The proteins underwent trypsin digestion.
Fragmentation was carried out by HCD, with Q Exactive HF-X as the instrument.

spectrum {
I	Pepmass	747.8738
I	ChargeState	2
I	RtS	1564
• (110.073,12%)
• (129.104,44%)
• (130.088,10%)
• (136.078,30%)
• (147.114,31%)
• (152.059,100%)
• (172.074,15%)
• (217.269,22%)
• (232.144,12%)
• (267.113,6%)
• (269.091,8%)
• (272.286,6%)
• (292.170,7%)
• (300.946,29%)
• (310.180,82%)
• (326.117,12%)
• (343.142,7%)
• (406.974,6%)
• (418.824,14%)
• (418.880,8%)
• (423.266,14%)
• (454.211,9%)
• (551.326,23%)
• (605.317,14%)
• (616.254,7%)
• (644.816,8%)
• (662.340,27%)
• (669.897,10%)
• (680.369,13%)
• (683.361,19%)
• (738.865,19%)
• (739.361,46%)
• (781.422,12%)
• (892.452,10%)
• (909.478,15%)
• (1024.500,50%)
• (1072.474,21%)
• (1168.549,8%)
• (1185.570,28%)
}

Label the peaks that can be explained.
310.180 y2 | 1024.500 y9 | 739.361 parent-NH3 2+ | 129.104 y1-H2O | 147.114 y1 | 136.078 Imm-Y | 1185.570 b12 | 662.340 y12 2+ | 551.326 y5 | 1072.474 b11 | 738.865 parent-H2O 2+ | 909.478 y8 | 172.074 b2 | 423.266 y3 | 605.317 y11 2+ | 680.369 y6 | 781.422 y7 | 326.117 b4-NH3 | 130.088 y1-NH3 | 892.452 y8-NH3 | 454.211 b5-NH3 | 269.091 b3-NH3 | 1168.549 b12-NH3 | 343.142 b4 | 292.170 y2-H2O

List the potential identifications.
GNNGKDQTEGAIYK (99%)

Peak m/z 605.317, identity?
The peak at m/z 605.317 comes from y11 2+, that is, the last 11 residues (GKDQTEGAIYK), charge 2+.

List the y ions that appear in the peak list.
y1, y2, y3, y5, y6, y7, y8, y9, y11 and y12.

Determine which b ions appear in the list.
b2, b4, b11 and b12.

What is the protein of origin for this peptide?
Lipid II isoglutaminyl synthase (glutamine-hydrolyzing) subunit GatD (gatD, A0A2R7ZYH1, Carnobacterium divergens), residues 172 to 185.